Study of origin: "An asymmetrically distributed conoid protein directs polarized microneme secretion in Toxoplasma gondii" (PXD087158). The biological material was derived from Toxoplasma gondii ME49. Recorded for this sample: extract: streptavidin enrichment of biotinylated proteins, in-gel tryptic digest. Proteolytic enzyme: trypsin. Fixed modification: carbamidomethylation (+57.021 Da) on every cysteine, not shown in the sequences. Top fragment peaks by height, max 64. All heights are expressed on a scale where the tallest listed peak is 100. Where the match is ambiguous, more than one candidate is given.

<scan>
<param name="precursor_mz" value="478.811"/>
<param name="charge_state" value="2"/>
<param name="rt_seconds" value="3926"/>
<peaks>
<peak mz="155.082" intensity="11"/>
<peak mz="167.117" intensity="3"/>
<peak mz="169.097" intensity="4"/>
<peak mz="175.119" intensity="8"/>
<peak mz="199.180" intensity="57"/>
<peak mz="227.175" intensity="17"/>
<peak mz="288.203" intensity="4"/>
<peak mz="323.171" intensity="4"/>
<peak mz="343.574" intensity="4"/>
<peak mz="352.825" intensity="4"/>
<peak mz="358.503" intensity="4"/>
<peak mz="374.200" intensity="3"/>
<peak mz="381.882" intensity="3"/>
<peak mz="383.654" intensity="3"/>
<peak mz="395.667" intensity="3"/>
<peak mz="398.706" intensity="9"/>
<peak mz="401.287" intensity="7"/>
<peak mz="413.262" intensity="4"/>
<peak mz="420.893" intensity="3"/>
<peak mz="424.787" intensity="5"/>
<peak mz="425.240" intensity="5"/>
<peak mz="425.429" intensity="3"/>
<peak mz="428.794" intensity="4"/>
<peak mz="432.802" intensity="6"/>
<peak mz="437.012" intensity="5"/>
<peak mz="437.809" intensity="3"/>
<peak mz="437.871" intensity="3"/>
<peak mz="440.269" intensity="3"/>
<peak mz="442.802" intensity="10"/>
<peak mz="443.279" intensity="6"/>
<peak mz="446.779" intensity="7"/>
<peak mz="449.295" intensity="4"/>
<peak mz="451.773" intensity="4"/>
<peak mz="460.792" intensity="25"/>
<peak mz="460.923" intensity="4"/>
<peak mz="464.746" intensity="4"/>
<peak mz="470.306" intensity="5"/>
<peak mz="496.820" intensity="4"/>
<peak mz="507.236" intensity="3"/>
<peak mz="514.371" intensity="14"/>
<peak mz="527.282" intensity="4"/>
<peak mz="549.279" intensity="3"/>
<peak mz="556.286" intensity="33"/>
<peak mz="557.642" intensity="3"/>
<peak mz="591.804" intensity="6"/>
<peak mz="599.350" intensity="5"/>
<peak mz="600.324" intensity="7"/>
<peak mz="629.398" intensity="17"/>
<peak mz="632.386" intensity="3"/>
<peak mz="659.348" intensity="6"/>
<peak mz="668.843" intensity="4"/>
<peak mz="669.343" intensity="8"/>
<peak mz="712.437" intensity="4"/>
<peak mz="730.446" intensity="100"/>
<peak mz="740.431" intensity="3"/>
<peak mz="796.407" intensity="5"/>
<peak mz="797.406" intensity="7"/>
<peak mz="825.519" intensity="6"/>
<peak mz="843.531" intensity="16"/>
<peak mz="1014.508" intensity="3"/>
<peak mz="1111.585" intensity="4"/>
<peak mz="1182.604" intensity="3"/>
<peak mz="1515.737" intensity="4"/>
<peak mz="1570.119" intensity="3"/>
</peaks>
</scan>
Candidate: LLTDLLIR
Match confidence: almost certain, 99%
Elemental formula: C44H81N11O12
Intensity explained: 48%
Bonds covered: 7 of 7
Protein: WD domain, G-beta repeat-containing protein (TGME49_213060, S8GRI9)
Position in protein: 2961-2968
Precursor neutral mass: 955.607 Da
Residues the ladder does not order: none
Peak assignments: 730.45 y6+, 199.18 a2+, 629.40 y5+, 227.18 b2+, 843.53 y7+, 514.37 y4+, 175.12 y1+, 401.29 y3+, 825.52 y7-H2O+, 425.24 b4-H2O+, 712.44 y6-H2O+, 288.20 y2+, 413.26 y7-H2O++